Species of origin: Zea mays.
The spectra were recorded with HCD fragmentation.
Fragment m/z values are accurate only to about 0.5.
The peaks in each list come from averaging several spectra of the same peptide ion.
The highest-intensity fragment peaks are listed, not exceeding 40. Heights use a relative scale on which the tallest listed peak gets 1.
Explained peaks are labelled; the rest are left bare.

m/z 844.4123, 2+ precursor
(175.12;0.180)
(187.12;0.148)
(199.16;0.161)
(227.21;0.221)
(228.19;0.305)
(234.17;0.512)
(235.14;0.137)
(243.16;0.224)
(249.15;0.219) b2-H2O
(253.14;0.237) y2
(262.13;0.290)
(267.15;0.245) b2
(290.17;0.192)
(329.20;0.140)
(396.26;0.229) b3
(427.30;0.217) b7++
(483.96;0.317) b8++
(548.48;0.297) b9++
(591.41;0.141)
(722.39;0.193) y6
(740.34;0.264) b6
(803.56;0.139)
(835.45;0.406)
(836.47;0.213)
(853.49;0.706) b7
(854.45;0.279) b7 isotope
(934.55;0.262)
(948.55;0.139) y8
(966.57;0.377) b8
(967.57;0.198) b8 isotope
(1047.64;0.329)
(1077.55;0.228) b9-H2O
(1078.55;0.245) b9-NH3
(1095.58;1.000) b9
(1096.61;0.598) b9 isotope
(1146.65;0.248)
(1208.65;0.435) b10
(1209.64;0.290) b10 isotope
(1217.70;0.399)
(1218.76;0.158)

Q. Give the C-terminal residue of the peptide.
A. S (serine).

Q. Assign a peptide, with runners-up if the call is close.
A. EHETENLLELLNFS
How sure: 99%